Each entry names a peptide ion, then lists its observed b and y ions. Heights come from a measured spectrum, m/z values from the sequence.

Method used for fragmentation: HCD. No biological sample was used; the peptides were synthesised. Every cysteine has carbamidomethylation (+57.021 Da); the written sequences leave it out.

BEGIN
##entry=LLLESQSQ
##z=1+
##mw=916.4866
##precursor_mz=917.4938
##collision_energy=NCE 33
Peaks
[147.08 20.0] (y_1+) | [227.18 100.0] (b_2+) | [234.11 60.0] (y_2+) | [340.26 41.0] (b_3+) | [362.17 17.0] (y_3+) | [449.20 17.0] (y_4+)
[469.30 18.0] (b_4+) | [556.33 10.0] (b_5+) | [578.24 4.0] (y_5+) | [684.39 6.0] (b_6+) | [691.33 6.0] (y_6+) | [771.42 7.0] (b_7+)
END

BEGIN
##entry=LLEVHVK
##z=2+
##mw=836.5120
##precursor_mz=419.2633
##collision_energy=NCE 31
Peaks
[147.11 30.0] (y_1+) | [227.18 31.0] (b_2+) | [246.18 19.0] (y_2+) | [356.22 8.0] (b_3+) | [362.72 25.0] (y_6++) | [383.24 47.0] (y_3+)
[482.31 42.0] (y_4+) | [592.35 10.0] (b_5+) | [611.35 100.0] (y_5+) | [691.41 5.0] (b_6+) | [724.44 89.0] (y_6+)
END

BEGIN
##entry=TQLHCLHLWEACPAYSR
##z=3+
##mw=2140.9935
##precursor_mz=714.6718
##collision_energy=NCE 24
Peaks
[175.12 12.3] (y_1+) | [230.11 60.3] (b_2+) | [297.16 12.3] (y_5++) | [343.20 12.3] (b_3+) | [445.72 49.3] (b_7++) | [502.26 98.6] (b_8++)
[593.30 100.0] (y_5+) | [595.30 58.9] (b_9++) | [659.82 97.3] (b_10++) | [695.34 91.8] (b_11++) | [753.33 57.5] (y_6+) | [775.36 56.2] (b_12++)
[824.37 58.9] (y_7+) | [831.88 19.2] (y_13++) | [890.43 34.3] (b_7+) | [900.41 79.4] (y_14++) | [953.41 72.6] (y_8+) | [956.95 90.4] (y_15++)
[1003.51 13.7] (b_8+) | [1139.49 67.1] (y_9+)
END

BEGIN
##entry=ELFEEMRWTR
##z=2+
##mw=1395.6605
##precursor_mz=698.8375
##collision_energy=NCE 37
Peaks
[175.12 100.0] (y_1+) | [243.13 46.0] (b_2+) | [276.17 21.0] (y_2+) | [375.20 47.0] (y_5++) | [390.20 9.0] (b_3+) | [439.72 35.0] (y_6++)
[462.25 39.0] (y_3+) | [504.24 7.0] (y_7++) | [577.77 22.0] (y_8++) | [634.32 39.0] (y_9++) | [935.43 9.0] (b_7+) | [1222.56 7.0] (b_9+)
END

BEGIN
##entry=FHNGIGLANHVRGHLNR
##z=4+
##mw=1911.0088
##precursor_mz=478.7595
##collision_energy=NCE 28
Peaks
[175.12 8.0] (y_1+) | [285.13 41.0] (b_2+) | [289.16 1.0] (y_2+) | [330.19 7.0] (y_8+++) | [368.20 8.0] (y_9+++) | [376.72 6.0] (y_6++)
[391.88 14.0] (y_10+++) | [399.18 5.0] (b_3+) | [402.25 3.0] (y_3+) | [426.25 22.0] (y_7++) | [429.58 7.0] (y_11+++) | [448.58 18.0] (y_12+++)
[456.20 10.0] (b_4+) | [486.28 7.0] (y_13+++) | [494.78 23.0] (y_8++) | [505.29 8.0] (y_14+++) | [543.30 18.0] (y_15+++) | [551.80 48.0] (y_9++)
[569.28 5.0] (b_5+) | [587.32 71.0] (y_10++) | [588.99 8.0] (y_16+++) | [596.33 5.0] (y_5+) | [626.30 24.0] (b_6+) | [643.86 14.0] (y_11++)
[672.37 100.0] (y_12++) | [728.92 7.0] (y_13++) | [739.39 8.0] (b_7+) | [757.43 7.0] (y_14++) | [810.43 4.0] (b_8+) | [924.47 1.0] (b_9+)
END

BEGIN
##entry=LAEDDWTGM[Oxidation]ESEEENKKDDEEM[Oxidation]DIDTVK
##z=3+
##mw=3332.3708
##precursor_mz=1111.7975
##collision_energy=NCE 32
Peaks
[147.11 31.0] (y_1+) | [185.13 100.0] (b_2+) | [246.18 18.0] (y_2+) | [314.17 28.0] (b_3+) | [347.23 62.0] (y_3+) | [429.20 17.0] (b_4+)
[462.26 40.0] (y_4+) | [544.22 38.0] (b_5+) | [575.34 59.0] (y_5+) | [690.37 18.0] (y_6+) | [730.30 14.0] (b_6+) | [791.37 13.0] (y_13++)
[831.35 11.0] (b_7+) | [912.91 12.0] (y_15++) | [966.44 11.0] (y_8+) | [977.43 10.0] (y_16++) | [1041.95 10.0] (y_17++) | [1085.47 20.0] (y_18++)
[1095.49 20.0] (y_9+) | [1149.99 24.0] (y_19++) | [1164.45 8.0] (b_10+) | [1210.51 16.0] (y_10+) | [1223.51 14.0] (y_20++) | [1249.00 11.0] (b_21++)
[1252.02 52.0] (y_21++) | [1302.54 36.0] (y_22++) | [1325.54 29.0] (y_11+) | [1395.58 17.0] (y_23++) | [1453.64 21.0] (y_12+) | [1510.61 10.0] (y_25++)
END

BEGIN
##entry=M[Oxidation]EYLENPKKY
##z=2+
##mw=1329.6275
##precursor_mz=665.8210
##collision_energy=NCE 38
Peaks
[182.08 8.0] (y_1+) | [277.09 73.0] (b_2+) | [310.18 85.0] (y_2+) | [438.27 16.0] (y_3+) | [440.15 100.0] (b_3+) | [446.25 2.0] (y_7++)
[527.78 2.0] (y_8++) | [535.32 66.0] (y_4+) | [553.23 6.0] (b_4+) | [649.37 16.0] (y_5+) | [682.28 5.0] (b_5+) | [778.41 15.0] (y_6+)
[891.49 22.0] (y_7+) | [1054.56 19.0] (y_8+) | [1183.60 4.0] (y_9+)
END

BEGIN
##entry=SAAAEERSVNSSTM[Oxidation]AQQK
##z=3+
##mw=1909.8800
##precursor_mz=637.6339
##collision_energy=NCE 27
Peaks
[147.11 2.0] (y_1+) | [159.08 37.0] (b_2+) | [230.11 24.0] (b_3+) | [275.17 3.0] (y_2+) | [301.15 7.0] (b_4+) | [361.68 3.0] (y_6++)
[401.69 2.0] (b_8++) | [403.23 2.0] (y_3+) | [405.19 1.0] (y_7++) | [430.19 2.0] (b_5+) | [448.71 2.0] (y_8++) | [474.27 5.0] (y_4+)
[505.73 3.0] (y_9++) | [508.24 3.0] (b_10++) | [551.76 4.0] (b_11++) | [621.30 8.0] (y_5+) | [676.83 5.0] (y_12++) | [715.34 2.0] (b_7+)
[722.35 12.0] (y_6+) | [741.35 20.0] (y_13++) | [802.37 6.0] (b_8+) | [805.88 43.0] (y_14++) | [809.38 15.0] (y_7+) | [841.39 61.0] (y_15++)
[876.91 100.0] (y_16++) | [896.41 9.0] (y_8+) | [901.44 7.0] (b_9+) | [912.43 3.0] (y_17++) | [1010.46 10.0] (y_9+) | [1015.48 3.0] (b_10+)
[1102.51 2.0] (b_11+)
END

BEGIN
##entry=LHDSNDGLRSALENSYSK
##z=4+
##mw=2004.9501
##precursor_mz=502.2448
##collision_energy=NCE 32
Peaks
[147.11 17.0] (y_1+) | [199.11 5.0] (y_3++) | [234.14 40.0] (y_2+) | [242.62 1.0] (y_4++) | [251.15 63.0] (b_2+) | [284.13 2.0] (b_5++)
[341.64 2.0] (b_6++) | [366.18 14.0] (b_3+) | [397.21 42.0] (y_3+) | [453.21 6.0] (b_4+) | [484.24 34.0] (y_4+) | [504.75 6.0] (b_9++)
[548.26 23.0] (b_10++) | [567.25 8.0] (b_5+) | [577.79 2.0] (y_10++) | [583.78 100.0] (b_11++) | [598.28 45.0] (y_5+) | [634.34 6.0] (y_11++)
[640.32 41.0] (b_12++) | [662.85 9.0] (y_12++) | [682.28 4.0] (b_6+) | [704.84 19.0] (b_13++) | [720.36 2.0] (y_13++) | [727.33 15.0] (y_6+)
[1166.55 5.0] (b_11+)
END

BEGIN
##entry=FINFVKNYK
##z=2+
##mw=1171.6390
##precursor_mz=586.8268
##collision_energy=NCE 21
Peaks
[147.11 9.0] (y_1+) | [261.16 44.0] (b_2+) | [310.18 5.0] (y_2+) | [375.20 21.0] (b_3+) | [424.22 14.0] (y_3+) | [456.75 90.0] (y_7++)
[513.29 18.0] (y_8++) | [522.27 9.0] (b_4+) | [552.31 14.0] (y_4+) | [621.34 5.0] (b_5+) | [651.38 26.0] (y_5+) | [798.45 27.0] (y_6+)
[863.48 5.0] (b_7+) | [912.49 100.0] (y_7+) | [1026.54 10.0] (b_8+)
END

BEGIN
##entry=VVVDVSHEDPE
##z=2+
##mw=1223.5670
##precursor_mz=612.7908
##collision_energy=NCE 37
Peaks
[148.06 19.0] (y_1+) | [199.14 100.0] (b_2+) | [245.11 95.0] (y_2+) | [298.21 4.0] (b_3+) | [413.24 11.0] (b_4+) | [539.26 6.0] (b_10++)
[626.24 22.0] (y_5+) | [713.27 18.0] (y_6+) | [812.34 10.0] (y_7+) | [927.37 22.0] (y_8+) | [980.47 16.0] (b_9+) | [1026.44 28.0] (y_9+)
[1125.51 6.0] (y_10+)
END

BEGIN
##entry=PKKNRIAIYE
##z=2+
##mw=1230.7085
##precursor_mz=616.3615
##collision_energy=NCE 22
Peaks
[148.06 6.0] (y_1+) | [226.15 27.0] (b_2+) | [311.12 41.0] (y_2+) | [354.25 3.0] (b_3+) | [404.76 6.0] (b_7++) | [424.21 6.0] (y_3+)
[461.30 56.0] (b_8++) | [495.24 2.0] (y_4+) | [503.79 7.0] (y_8++) | [542.83 100.0] (b_9++) | [567.84 17.0] (y_9++) | [624.39 4.0] (b_5+)
[737.48 4.0] (b_6+) | [808.52 7.0] (b_7+) | [878.47 9.0] (y_7+) | [921.60 22.0] (b_8+) | [1006.57 23.0] (y_8+) | [1084.66 2.0] (b_9+)
[1134.66 1.0] (y_9+)
END